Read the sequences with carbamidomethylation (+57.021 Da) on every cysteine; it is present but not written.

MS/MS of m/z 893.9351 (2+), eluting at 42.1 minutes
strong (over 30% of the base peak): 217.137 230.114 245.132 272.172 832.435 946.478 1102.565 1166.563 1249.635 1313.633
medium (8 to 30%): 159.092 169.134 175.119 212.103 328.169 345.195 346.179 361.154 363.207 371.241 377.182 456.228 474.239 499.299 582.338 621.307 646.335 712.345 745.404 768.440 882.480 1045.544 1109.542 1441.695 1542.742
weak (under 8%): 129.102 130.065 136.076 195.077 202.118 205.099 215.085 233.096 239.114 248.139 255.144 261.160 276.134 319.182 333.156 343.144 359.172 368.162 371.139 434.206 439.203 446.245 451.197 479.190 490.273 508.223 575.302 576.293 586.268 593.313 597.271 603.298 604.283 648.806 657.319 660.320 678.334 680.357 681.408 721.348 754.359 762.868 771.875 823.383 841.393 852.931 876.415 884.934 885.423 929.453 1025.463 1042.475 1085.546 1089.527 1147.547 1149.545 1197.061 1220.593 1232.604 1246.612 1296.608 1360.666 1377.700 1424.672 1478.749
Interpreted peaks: 1166.563 y10; 272.172 y2; 1313.633 y11; 1102.565 y10-CH4SO; 946.478 y8; 230.114 int TQ; 217.137 a2; 245.132 b2; 1249.635 y11-CH4SO; 832.435 y7; 1109.542 y9; 646.335 y5; 882.480 y8-CH4SO; 371.241 y3; 1045.544 y9-CH4SO; 1542.742 y13; 377.182 int TQF; 745.404 y6; 175.119 y1; 499.299 y4; 346.179 b3; 456.228 b4-H2O; 712.345 y12-H2O^2; 768.440 y7-CH4SO; 361.154 int MTQ; 474.239 b4; 1441.695 y12; 328.169 b3-H2O; 621.307 b5; 582.338 y5-CH4SO; 212.103 int TQ-H2O; 1478.749 y13-CH4SO; 343.144 int MTQ-H2O; 136.076 imm Y; 1149.545 y10-NH3; 1377.700 y12-CH4SO; 1296.608 y11-NH3; 508.223 int MTQF; 657.319 y11^2; 248.139 int QF-CO; 593.313 a5; 233.096 int MT; 603.298 b5-H2O; 276.134 int QF; 1424.672 y12-NH3; 884.934 parent-H2O^2; 929.453 y8-NH3; 762.868 y13-H2O^2; 681.408 y6-CH4SO; 604.283 b5-NH3; 885.423 parent-NH3^2; 215.085 int MT-H2O; 434.206 int TQFG; 446.245 a4; 255.144 y2-NH3; 823.383 b7-H2O; 333.156 int QFG; 771.875 y13^2; 648.806 y11-NH3^2; 202.118 int TQ-CO; 660.320 b6-H2O; 368.162 int FGY; 841.393 b7; 678.334 b6; 1042.475 b9; 359.172 int TQF-H2O; 721.348 y12^2; 205.099 int FG
Best candidate: LMTQFGYNSVM(ox)QVPR
Confidence: near certain, 99%
Modifications: oxidation on M11
Elemental formula: C78H123N21O23S2
Bond coverage: 13 of 14
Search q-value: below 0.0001

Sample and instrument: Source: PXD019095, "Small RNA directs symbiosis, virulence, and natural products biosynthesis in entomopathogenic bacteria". Sample species: Photorhabdus laumondii. Digestion was done with trypsin. What were the spectra measured on? Q Exactive.